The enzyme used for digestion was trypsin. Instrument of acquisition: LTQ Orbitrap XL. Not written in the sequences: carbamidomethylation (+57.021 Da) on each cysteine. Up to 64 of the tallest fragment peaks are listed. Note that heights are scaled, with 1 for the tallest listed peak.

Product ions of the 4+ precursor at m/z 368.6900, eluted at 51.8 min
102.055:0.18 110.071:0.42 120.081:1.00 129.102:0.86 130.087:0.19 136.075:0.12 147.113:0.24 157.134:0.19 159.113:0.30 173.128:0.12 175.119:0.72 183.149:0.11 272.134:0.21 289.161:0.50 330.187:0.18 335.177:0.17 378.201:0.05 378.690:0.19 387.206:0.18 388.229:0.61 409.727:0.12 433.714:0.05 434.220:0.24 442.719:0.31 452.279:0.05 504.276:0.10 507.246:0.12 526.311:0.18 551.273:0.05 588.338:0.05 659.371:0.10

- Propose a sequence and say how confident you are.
  - FRLHDSQEAVNR [99%]

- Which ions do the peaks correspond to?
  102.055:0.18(immonium E) 110.071:0.42(immonium H) 120.081:1.00(immonium F) 129.102:0.86(unknown) 130.087:0.19(unknown) 136.075:0.12(unknown) 147.113:0.24(unknown) 157.134:0.19(unknown) 159.113:0.30(unknown) 173.128:0.12(unknown) 175.119:0.72(y1+) 183.149:0.11(unknown) 272.134:0.21(y2-NH3+) 289.161:0.50(y2+) 330.187:0.18(unknown) 335.177:0.17(b5++) 378.201:0.05(unknown) 378.690:0.19(b6++) 387.206:0.18(unknown) 388.229:0.61(y3+) 409.727:0.12(unknown) 433.714:0.05(b7-H2O++) 434.220:0.24(unknown) 442.719:0.31(b7++) 452.279:0.05(unknown) 504.276:0.10(unknown) 507.246:0.12(b8++) 526.311:0.18(unknown) 551.273:0.05(unknown) 588.338:0.05(unknown) 659.371:0.10(unknown)

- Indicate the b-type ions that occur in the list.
  b5, b6, b7 and b8.